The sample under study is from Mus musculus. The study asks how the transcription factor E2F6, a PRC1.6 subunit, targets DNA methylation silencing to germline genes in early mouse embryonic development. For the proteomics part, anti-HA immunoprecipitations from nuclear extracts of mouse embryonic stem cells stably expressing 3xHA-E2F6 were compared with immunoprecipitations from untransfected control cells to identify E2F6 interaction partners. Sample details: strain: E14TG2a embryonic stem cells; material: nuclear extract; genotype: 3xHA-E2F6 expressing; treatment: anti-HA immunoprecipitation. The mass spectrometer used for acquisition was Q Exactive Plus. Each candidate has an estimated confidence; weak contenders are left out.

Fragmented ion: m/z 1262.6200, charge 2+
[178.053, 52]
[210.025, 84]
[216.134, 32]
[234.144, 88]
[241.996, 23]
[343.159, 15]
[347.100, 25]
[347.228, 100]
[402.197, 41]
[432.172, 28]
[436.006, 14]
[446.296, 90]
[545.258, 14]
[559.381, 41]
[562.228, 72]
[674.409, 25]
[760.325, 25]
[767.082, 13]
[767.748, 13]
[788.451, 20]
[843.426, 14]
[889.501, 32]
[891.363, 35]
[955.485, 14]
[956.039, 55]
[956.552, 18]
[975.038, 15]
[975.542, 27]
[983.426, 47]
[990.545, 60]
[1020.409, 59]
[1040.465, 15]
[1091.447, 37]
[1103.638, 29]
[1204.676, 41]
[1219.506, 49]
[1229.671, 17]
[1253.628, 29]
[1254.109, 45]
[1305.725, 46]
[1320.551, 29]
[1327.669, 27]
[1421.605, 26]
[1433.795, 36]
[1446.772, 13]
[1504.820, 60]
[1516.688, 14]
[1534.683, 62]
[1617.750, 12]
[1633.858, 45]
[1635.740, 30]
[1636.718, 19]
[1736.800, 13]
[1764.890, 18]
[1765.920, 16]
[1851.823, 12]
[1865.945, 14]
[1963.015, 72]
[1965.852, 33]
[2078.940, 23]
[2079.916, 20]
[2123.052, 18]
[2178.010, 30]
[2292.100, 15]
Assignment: SKADC(+57.02)PTMEAQTTLTTNDIVISK
Match confidence: confident, 99%
Close rivals: none found
Chemical formula: C104H178N28O40S2
Explained intensity: 77%
Bonds covered: 19 of 22
Species: Mus musculus
Interpreted peaks:
216.134	b2
234.144	y2
343.159	internal-NDI
347.100	internal-ADC(+57.02)
347.228	y3
402.197	b4
432.172	internal-TTND
446.296	y4
559.381	y5
562.228	b5
674.409	y6
760.325	b7
788.451	y7
889.501	y8
891.363	b8
983.426	b18(2+)
990.545	y9
1020.409	b9
1091.447	b10
1103.638	y10
1204.676	y11
1219.506	b11
1254.109	precursor-17(2+)
1305.725	y12
1320.551	b12
1421.605	b13
1433.795	y13
1504.820	y14
1516.688	b14-18
1534.683	b14
1633.858	y15
1635.740	b15
1636.718	b15 13C
1736.800	b16
1764.890	y16
1765.920	y16 13C
1865.945	y17
1963.015	y18
1965.852	b18
2078.940	b19
2079.916	b19 13C
2123.052	y19
2178.010	b20